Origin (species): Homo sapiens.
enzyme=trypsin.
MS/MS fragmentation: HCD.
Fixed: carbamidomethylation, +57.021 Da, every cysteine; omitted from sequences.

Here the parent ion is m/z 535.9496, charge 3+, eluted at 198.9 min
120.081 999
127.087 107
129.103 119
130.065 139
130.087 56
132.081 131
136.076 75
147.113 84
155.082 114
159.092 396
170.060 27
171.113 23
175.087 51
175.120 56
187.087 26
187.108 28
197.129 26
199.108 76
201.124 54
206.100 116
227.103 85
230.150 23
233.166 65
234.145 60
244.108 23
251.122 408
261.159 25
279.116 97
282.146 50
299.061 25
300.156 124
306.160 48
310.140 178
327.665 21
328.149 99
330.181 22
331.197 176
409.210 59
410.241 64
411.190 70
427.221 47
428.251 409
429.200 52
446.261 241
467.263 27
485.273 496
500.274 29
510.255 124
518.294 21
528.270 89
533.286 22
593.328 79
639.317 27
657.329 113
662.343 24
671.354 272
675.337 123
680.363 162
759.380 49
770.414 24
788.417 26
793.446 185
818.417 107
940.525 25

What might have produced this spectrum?
TPETVFIFWGPPSK
Estimated confidence: high, 99%

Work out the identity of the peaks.
147.11 y1 +K; 234.15 y2 +S; 331.20 y3 +P; 428.25 y4 +P; 485.27 y5 +G; 671.35 y6 +W; 818.42 y7 +F; 199.11 b2 +TP; 328.15 b3 +E; 429.20 b4 +T; 528.27 b5 +V; 675.34 b6 +F; 788.42 b7 +I; 129.10 y1-H2O; 130.09 y1-NH3; 410.24 y4-H2O; 467.26 y5-H2O; 327.67 y6-NH3 2+; 310.14 b3-H2O; 411.19 b4-H2O; 510.26 b5-H2O; 657.33 b6-H2O; 770.41 b7-H2O; 171.11 a2; 300.16 a3; 500.27 a5; 127.09 int(GP-CO); 155.08 int(GP); 201.12 int(TV); 227.10 int(PE); 233.17 int(FI-CO); 244.11 int(WG); 261.16 int(FI); 282.15 int(PPS); 427.22 int(PETV); 120.08 F immonium; 159.09 W immonium

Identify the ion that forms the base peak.
Identity of m/z 120.081: F immonium - the immonium ion of phenylalanine.